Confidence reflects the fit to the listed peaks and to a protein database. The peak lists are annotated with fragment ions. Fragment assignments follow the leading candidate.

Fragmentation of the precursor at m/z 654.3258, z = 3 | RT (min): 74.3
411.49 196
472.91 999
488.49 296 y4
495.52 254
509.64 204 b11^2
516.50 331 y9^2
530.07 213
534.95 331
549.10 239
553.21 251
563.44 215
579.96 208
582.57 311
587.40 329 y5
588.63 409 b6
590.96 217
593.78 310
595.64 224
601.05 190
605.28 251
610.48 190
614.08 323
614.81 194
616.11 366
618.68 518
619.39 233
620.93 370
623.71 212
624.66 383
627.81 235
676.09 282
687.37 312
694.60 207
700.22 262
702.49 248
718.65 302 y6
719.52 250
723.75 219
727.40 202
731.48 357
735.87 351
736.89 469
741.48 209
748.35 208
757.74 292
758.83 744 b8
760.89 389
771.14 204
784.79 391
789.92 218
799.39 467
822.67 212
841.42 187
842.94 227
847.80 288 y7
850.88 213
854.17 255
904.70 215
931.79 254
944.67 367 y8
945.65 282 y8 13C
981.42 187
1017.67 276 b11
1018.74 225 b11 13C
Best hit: GIGRGFGLDGSPEMVQNAR
ID confidence: 0.99
Modified residues: none
Theoretical neutral mass: 1959.9585 Da
Mass error: -1.5 ppm
Intensity explained: 22%
Cleavages seen: 8 of 18

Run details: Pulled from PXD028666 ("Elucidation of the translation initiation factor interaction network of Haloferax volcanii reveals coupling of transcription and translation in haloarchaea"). Sample: Haloferax volcanii. Conditions of this sample: material: cytoplasmic extract, nickel affinity eluate; extract: His6-tag co-affinity isolation, tryptic digest. The sample was digested using trypsin. Recorded with CID fragmentation (instrument: LTQ Orbitrap Velos). MS2 resolution: low (0.5 m/z tolerance).